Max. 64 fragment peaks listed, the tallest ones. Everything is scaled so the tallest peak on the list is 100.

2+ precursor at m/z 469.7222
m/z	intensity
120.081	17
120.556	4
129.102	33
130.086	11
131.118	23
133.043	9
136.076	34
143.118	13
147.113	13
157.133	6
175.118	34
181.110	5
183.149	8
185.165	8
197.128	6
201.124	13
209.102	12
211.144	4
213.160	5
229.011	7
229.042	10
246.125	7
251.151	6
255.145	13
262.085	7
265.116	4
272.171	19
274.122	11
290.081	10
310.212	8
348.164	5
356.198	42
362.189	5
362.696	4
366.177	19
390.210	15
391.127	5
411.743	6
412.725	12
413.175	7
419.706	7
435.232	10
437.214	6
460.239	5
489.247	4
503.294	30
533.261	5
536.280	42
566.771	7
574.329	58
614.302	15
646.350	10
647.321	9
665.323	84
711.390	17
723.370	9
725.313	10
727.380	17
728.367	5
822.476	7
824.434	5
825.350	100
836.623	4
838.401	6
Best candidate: IC[+57.0215]ETYPR, confident, 99%
Precursor mass error: -3.1 ppm
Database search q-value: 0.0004
Protein: Phosphatidylinositol-3,5-bisphosphate 3-phosphatase MTMR6 (MTMR6, Q9Y217)
Location: 155-161
Precursor neutral mass: 937.430 Da
Fragment assignments: {"133.043": "immonium C(cam)", "136.076": "immonium Y", "175.118": "y_1", "246.125": "a_2", "255.145": "y_2-NH3", "272.171": "y_2", "274.122": "b_2", "391.127": "int(C[+57.0215]ET)", "413.175": "y_6(2+)", "435.232": "y_3", "536.280": "y_4", "647.321": "y_5-H2O", "665.323": "y_5", "825.350": "y_6"}
Another precursor seems to contribute: GGPGPAVASAR [z=2] - b_5 366.177, b_6 437.214, y_5 503.294, y_6 574.329

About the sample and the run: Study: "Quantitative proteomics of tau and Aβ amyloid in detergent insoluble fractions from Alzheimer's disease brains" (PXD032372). Sample: Homo sapiens. The sample: material: frontal cortex; clinical group: Alzheimer's disease. Enzyme: trypsin. Fragmentation was carried out by HCD, with Orbitrap Eclipse as the instrument.